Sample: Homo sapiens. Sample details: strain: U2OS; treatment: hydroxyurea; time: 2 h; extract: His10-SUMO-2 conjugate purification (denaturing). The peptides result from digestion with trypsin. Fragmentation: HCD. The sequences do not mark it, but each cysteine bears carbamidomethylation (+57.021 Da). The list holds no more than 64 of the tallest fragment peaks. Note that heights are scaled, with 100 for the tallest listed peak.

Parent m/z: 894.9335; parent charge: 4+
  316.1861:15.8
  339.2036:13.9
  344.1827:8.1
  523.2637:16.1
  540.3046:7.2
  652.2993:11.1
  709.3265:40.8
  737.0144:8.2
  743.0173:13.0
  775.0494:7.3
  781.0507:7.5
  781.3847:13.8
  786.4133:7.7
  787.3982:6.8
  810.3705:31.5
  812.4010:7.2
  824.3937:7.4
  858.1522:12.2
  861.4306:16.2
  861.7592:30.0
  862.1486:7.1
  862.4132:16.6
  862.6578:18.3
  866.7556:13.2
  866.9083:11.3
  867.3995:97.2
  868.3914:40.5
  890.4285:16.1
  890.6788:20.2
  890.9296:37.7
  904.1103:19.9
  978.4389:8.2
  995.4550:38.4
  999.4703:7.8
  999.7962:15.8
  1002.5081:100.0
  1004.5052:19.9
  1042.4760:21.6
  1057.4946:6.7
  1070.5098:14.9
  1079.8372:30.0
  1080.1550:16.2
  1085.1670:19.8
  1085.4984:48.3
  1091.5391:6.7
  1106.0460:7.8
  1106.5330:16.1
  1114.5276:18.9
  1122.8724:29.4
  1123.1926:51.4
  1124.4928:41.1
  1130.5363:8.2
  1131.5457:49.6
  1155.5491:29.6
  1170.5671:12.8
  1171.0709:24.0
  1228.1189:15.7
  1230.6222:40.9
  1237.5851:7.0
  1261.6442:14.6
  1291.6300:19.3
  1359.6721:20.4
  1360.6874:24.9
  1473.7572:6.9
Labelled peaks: internal PLQ at 339.2036, y4 at 523.2637, y5 at 652.2993, y6 at 709.3265, y7 at 810.3705, b22+++ at 861.4306, b22+++ isotope at 861.7592, y8 at 867.3995, p-H2O++++ at 890.4285, p-NH3++++ at 890.6788, p-NH3++++ isotope at 890.9296, b23+++ at 904.1103, y9-NH3 at 978.4389, y9 at 995.4550, y26+++ at 999.4703, y26+++ isotope at 999.7962, y27+++ at 1042.4760, b18++ at 1070.5098, y28+++ at 1085.1670, y28+++ isotope at 1085.4984, y29+++ at 1122.8724, y10 at 1124.4928, b20++ at 1170.5671, b20++ isotope at 1171.0709, y11 at 1237.5851, b22++ at 1291.6300
Candidates:
1) LPLQESEEEEREERSGLQLSLEQGTGENSFR, very likely
Mods: none; Molecular formula: C148H238N44O59; Monoisotopic mass: 3575.6976 Da; Precursor error: +2.0 ppm; Cleavages seen: 13 of 30; Protein match: Nuclear autoantigen Sp-100 (SP100, P23497); Neutral mass: 3575.705 Da